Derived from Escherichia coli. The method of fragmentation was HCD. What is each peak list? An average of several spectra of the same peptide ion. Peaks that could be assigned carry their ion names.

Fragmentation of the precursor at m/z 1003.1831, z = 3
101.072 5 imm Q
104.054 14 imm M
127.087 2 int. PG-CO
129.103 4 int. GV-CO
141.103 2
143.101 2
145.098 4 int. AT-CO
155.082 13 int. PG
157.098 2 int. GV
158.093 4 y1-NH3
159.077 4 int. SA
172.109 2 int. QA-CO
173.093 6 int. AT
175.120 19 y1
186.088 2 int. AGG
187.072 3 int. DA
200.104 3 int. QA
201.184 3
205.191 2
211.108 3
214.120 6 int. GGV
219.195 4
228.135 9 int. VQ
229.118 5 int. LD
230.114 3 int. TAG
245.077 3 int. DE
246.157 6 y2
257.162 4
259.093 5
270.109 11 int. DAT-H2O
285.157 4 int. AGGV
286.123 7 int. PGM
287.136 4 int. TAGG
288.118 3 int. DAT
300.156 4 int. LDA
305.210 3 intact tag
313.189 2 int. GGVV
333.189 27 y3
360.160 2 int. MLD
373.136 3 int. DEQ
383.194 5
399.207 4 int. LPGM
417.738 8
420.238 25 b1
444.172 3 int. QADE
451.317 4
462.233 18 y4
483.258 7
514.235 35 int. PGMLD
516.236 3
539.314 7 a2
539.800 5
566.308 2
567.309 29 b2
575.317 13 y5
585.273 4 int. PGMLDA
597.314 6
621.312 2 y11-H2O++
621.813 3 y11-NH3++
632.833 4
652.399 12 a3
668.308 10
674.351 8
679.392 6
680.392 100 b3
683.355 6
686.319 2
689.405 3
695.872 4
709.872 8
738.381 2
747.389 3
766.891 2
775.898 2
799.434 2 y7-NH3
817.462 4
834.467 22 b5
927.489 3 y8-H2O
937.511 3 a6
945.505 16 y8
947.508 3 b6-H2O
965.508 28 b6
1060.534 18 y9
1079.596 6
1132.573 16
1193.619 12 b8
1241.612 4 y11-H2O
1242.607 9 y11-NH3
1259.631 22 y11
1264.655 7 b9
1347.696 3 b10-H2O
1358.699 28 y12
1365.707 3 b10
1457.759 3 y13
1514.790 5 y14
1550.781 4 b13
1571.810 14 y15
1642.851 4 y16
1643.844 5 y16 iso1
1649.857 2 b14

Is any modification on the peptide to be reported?
Yes. Reportable: an iTRAQ 8-plex tag on the N-terminus.

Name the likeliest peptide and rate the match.
  (itraq8)-DFLPGMLDATAGGVVQADEQLLESAR, high

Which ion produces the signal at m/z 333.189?
For m/z 333.189, the assignment is y3: the last 3 residues (SAR), charge 1+.

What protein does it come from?
Uncharacterized Nudix hydrolase YfcD (yfcD, P65556), residues 61 to 86.

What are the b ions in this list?
b1, b2, b3, b5, b6, b8, b9, b10, b13 and b14.